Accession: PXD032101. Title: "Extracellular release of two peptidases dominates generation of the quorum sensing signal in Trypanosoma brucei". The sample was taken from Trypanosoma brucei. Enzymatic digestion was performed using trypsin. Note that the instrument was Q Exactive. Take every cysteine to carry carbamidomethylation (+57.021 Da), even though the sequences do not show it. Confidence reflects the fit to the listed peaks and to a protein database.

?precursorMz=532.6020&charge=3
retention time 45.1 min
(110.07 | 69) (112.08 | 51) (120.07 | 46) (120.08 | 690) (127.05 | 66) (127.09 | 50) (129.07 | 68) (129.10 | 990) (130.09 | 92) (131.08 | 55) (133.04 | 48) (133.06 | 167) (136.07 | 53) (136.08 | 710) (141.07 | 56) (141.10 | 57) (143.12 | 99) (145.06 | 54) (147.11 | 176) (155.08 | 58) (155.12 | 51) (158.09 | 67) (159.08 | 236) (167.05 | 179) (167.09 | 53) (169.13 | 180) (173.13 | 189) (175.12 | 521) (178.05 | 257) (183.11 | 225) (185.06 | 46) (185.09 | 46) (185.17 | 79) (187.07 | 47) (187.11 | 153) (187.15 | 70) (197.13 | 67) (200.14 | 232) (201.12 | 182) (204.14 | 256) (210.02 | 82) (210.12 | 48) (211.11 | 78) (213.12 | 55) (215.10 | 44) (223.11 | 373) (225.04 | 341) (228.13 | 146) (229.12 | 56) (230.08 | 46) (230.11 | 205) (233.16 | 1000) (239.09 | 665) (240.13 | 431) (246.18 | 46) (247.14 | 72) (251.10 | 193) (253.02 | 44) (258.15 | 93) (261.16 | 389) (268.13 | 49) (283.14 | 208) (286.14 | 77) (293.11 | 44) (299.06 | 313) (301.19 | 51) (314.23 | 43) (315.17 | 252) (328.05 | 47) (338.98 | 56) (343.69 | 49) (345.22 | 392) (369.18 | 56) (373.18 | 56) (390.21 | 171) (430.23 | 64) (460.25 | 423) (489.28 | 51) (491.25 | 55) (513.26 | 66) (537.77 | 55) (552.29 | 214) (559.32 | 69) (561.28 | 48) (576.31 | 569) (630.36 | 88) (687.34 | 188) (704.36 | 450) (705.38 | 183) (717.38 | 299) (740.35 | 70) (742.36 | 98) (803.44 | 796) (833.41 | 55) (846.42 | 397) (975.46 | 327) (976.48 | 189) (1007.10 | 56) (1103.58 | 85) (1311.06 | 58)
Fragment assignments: 136.08: Imm-Y, 158.09: y1-17, 173.13: a2, 175.12: y1, 183.11: b2-18, 201.12: b2, 240.13: internal SAV-18, 258.15: internal SAV, 286.14: internal AVD, 345.22: y3, 460.25: y4, 552.29: y10^2, 559.32: y5, 630.36: y6, 717.38: y7, 846.42: y8, 975.46: y9, 1103.58: y10
First choice: ISYEKEESAVDAVR (0.99)
Precursor mass error: +0.2 ppm
Intensity explained: 27%
Bonds covered: 10 of 13
Protein: Polyadenylate-binding protein (Tb09.211.2150, Q38DU2)
Protein positions: 141-154
Residues whose order the peaks leave open: I1-S2, Y3-E4, A12-V13